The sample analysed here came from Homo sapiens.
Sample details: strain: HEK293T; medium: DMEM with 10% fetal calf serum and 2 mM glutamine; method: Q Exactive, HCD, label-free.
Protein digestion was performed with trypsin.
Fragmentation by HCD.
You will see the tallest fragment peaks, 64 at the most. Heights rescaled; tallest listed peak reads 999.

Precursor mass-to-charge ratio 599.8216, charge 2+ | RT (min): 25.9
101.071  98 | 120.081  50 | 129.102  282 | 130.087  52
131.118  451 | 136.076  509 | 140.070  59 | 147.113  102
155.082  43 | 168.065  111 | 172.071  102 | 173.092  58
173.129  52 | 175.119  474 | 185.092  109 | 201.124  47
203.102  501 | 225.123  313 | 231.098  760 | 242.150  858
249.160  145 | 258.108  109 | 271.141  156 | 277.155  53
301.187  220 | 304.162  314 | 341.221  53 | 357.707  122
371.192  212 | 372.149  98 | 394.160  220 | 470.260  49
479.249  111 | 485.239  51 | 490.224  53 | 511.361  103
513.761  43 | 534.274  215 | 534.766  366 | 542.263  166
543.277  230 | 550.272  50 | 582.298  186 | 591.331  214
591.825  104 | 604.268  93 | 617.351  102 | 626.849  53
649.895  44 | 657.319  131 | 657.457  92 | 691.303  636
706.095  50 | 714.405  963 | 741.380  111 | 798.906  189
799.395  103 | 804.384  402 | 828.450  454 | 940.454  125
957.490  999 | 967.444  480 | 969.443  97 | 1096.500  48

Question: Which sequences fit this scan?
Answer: LQENPGAWKR
Probability: 99%

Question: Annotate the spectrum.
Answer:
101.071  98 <immonium Q> | 120.081  50 <unknown> | 129.102  282 <unknown> | 130.087  52 <unknown>
131.118  451 <unknown> | 136.076  509 <unknown> | 140.070  59 <unknown> | 147.113  102 <unknown>
155.082  43 <PG internal> | 168.065  111 <unknown> | 172.071  102 <unknown> | 173.092  58 <unknown>
173.129  52 <unknown> | 175.119  474 <y1> | 185.092  109 <unknown> | 201.124  47 <unknown>
203.102  501 <unknown> | 225.123  313 <b2-NH3> | 231.098  760 <unknown> | 242.150  858 <b2>
249.160  145 <unknown> | 258.108  109 <QE internal> | 271.141  156 <unknown> | 277.155  53 <unknown>
301.187  220 <unknown> | 304.162  314 <unknown> | 341.221  53 <unknown> | 357.707  122 <y6 2+>
371.192  212 <b3> | 372.149  98 <QEN internal> | 394.160  220 <unknown> | 470.260  49 <unknown>
479.249  111 <y8 2+> | 485.239  51 <b4> | 490.224  53 <unknown> | 511.361  103 <unknown>
513.761  43 <unknown> | 534.274  215 <y9-H2O 2+> | 534.766  366 <y9-NH3 2+> | 542.263  166 <unknown>
543.277  230 <y9 2+> | 550.272  50 <unknown> | 582.298  186 <unknown> | 591.331  214 <unknown>
591.825  104 <unknown> | 604.268  93 <unknown> | 617.351  102 <y5> | 626.849  53 <unknown>
649.895  44 <unknown> | 657.319  131 <unknown> | 657.457  92 <unknown> | 691.303  636 <unknown>
706.095  50 <unknown> | 714.405  963 <y6> | 741.380  111 <unknown> | 798.906  189 <unknown>
799.395  103 <unknown> | 804.384  402 <unknown> | 828.450  454 <y7> | 940.454  125 <y8-NH3>
957.490  999 <y8> | 967.444  480 <unknown> | 969.443  97 <unknown> | 1096.500  48 <unknown>